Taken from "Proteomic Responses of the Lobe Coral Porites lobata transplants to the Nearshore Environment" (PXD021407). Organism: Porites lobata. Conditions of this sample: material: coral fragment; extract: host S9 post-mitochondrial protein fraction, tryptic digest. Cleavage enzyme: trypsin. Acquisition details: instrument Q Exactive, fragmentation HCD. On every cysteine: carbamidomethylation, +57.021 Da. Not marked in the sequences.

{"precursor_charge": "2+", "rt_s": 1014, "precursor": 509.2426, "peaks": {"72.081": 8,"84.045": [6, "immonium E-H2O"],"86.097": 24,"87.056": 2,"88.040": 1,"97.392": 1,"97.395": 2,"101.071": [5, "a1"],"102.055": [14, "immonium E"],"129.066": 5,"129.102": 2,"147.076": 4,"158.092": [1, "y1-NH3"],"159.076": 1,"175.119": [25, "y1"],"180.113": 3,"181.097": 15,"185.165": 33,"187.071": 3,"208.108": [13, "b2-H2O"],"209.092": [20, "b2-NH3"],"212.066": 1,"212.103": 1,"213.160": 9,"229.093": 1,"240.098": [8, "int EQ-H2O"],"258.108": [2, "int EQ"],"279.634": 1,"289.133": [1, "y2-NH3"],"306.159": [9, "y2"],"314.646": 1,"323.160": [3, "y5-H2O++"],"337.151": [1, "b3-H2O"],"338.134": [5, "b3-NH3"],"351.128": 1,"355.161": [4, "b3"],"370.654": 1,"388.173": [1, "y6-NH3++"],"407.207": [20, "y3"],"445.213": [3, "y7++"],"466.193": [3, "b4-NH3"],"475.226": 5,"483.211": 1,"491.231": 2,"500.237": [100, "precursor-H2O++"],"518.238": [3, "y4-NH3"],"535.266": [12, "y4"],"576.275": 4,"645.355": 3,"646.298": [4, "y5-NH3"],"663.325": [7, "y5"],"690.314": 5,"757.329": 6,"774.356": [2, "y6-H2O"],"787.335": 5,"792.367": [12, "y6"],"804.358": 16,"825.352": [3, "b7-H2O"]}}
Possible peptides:
  QPEQQTMR: very strong
Modifications: none
Theoretical neutral mass: 1016.4709 Da
Mass error: -0.3 ppm
Matched intensity: 63%
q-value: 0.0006
Protein: Enoyl reductase (ER) domain-containing protein (PLOB_00011468, A0ABN8QZ56)
Position in protein: 33-40
Protein's organism: Porites lobata
Precursor neutral mass: 1016.471 Da